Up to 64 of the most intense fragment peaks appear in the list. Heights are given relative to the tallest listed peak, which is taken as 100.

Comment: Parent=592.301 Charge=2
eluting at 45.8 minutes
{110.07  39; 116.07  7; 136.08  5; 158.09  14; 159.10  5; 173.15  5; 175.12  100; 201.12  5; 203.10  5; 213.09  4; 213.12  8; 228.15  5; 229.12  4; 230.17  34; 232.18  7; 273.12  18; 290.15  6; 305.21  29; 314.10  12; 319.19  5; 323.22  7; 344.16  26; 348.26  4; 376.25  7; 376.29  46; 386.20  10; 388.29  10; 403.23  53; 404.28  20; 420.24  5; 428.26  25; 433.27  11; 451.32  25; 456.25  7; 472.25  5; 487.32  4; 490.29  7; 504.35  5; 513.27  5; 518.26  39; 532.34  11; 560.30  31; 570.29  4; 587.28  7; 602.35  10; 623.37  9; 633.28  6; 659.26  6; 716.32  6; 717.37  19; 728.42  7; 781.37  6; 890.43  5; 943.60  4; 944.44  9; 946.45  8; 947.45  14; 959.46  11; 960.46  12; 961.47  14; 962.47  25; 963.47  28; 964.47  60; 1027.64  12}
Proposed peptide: [TMTpro]-VM[Oxidation]DDLDR (very high, 99%)
PTMs: a TMTpro tag on the N-terminus and oxidation on M2
Monoisotopic mass: 1182.5875 Da
Matched intensity: 43%
Bonds covered: 6 of 6
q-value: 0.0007
From protein: Alanine--tRNA ligase, cytoplasmic (Aars1, Q8BGQ7)
Residues: 825-831
Measured neutral mass: 1182.587 Da
What each peak is:
{110.07  39 "unassigned"; 116.07  7 "unassigned"; 136.08  5 "unassigned"; 158.09  14 "y1-17"; 159.10  5 "unassigned"; 173.15  5 "unassigned"; 175.12  100 "y1"; 201.12  5 "unassigned"; 203.10  5 "unassigned"; 213.09  4 "unassigned"; 213.12  8 "unassigned"; 228.15  5 "unassigned"; 229.12  4 "unassigned"; 230.17  34 "unassigned"; 232.18  7 "unassigned"; 273.12  18 "y2-17"; 290.15  6 "y2"; 305.21  29 "tag ion"; 314.10  12 "unassigned"; 319.19  5 "unassigned"; 323.22  7 "unassigned"; 344.16  26 "unassigned"; 348.26  4 "unassigned"; 376.25  7 "unassigned"; 376.29  46 "a1"; 386.20  10 "y3-17"; 388.29  10 "unassigned"; 403.23  53 "y3"; 404.28  20 "b1"; 420.24  5 "unassigned"; 428.26  25 "unassigned"; 433.27  11 "unassigned"; 451.32  25 "unassigned"; 456.25  7 "unassigned"; 472.25  5 "unassigned"; 487.32  4 "b2-64"; 490.29  7 "unassigned"; 504.35  5 "unassigned"; 513.27  5 "unassigned"; 518.26  39 "y4"; 532.34  11 "unassigned"; 560.30  31 "parent-64^2"; 570.29  4 "unassigned"; 587.28  7 "unassigned"; 602.35  10 "b3-64"; 623.37  9 "unassigned"; 633.28  6 "y5"; 659.26  6 "unassigned"; 716.32  6 "y6-64"; 717.37  19 "b4-64"; 728.42  7 "unassigned"; 781.37  6 "b4"; 890.43  5 "unassigned"; 943.60  4 "unassigned"; 944.44  9 "unassigned"; 946.45  8 "unassigned"; 947.45  14 "unassigned"; 959.46  11 "unassigned"; 960.46  12 "unassigned"; 961.47  14 "unassigned"; 962.47  25 "unassigned"; 963.47  28 "unassigned"; 964.47  60 "unassigned"; 1027.64  12 "unassigned"}

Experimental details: The biological material was derived from Mus musculus. Sample details: material: chondrocytes; extract: total protein (unenriched); fraction: 10. Digested with trypsin. Tandem mass spectra were obtained on Orbitrap Fusion Lumos.